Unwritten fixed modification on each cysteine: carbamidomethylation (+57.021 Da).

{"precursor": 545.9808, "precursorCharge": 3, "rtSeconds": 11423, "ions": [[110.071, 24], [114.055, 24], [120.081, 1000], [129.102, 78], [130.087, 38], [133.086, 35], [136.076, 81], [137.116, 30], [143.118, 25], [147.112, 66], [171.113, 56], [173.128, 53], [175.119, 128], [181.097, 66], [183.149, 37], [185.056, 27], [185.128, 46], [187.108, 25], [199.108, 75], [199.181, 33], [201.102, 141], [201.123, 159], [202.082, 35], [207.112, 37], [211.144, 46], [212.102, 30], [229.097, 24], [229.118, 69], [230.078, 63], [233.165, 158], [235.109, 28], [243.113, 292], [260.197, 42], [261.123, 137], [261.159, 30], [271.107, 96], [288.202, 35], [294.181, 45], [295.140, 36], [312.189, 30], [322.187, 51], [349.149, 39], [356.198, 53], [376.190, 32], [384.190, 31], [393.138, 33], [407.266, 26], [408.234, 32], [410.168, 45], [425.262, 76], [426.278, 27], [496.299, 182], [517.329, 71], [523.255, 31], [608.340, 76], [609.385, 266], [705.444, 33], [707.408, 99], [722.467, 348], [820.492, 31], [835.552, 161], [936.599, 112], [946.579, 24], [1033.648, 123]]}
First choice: (ac)-AFLDNPTIILAHIR
Match probability: 99%
Molecular formula: C76H122N20O20; Calculated monoisotopic mass: 1634.9144 Da; Share of listed intensity explained: 73%; Organism: Homo sapiens
Explained peaks: 120.08 F immonium, 722.47 y6, 243.11 b2-H2O, 609.39 y5, 496.30 y4, 835.55 y7, 201.12 LD-CO internal, 233.17 FL-CO internal, 261.12 b2, 175.12 y1, 1033.65 y9, 936.60 y8, 425.26 y3, 199.11 PT internal, 517.33 y9^2, 229.12 LD internal, 181.10 PT-H2O internal, 230.08 DN internal, 171.11 PT-CO internal, 356.20 b3-H2O, 322.19 LAH internal, 185.13 LA internal, 294.18 PTI-H2O internal, 288.20 y2, 202.08 DN-CO internal, 705.44 y6-NH3, 408.23 y3-NH3, 261.16 FL internal, 212.10 NP internal, 312.19 PTI internal, 114.06 b1, 110.07 H immonium

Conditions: Organism of origin: Homo sapiens. The sample: material: breast tumour tissue (FFPE) spiked with super-SILAC mix. Protein digestion was performed with trypsin. Fragmentation by HCD.